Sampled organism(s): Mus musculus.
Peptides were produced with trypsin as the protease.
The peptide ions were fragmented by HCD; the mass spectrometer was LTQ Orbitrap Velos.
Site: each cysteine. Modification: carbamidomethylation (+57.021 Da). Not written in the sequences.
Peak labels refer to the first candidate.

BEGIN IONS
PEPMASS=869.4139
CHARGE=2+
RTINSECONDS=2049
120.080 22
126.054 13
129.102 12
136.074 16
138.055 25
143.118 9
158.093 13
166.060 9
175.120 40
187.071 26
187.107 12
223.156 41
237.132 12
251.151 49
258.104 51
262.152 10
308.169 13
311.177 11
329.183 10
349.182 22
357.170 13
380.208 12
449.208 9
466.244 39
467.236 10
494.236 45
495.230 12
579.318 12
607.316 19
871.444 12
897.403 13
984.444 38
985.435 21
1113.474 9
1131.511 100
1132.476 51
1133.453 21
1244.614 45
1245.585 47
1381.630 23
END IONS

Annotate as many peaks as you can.
120.08	imm(F)
158.09	y1-NH3+
175.12	y1+
187.07	b2+
223.16	int(HL-CO)
251.15	int(HL)
258.10	b3+
262.15	y2+
308.17	int(AVH)
349.18	y3+
449.21	y8++
466.24	a5+
494.24	b5+
607.32	b6+
897.40	y8+
984.44	y9+
1113.47	y10-H2O+
1131.51	y10+
1244.61	y11+
1381.63	y12+

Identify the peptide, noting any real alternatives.
ADAVHLFSGSQFESSR 99%

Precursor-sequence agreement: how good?
With a calculated m/z of 869.4132, the error comes to +0.8 ppm.

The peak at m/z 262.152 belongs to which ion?
m/z 262.152 is labelled y2+, which refers to the last 2 residues (SR), charge 1+.

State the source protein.
Disintegrin and metalloproteinase domain-containing protein 22 (Adam22, Q9R1V6), residues 322 to 337.

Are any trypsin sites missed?
Count: 0.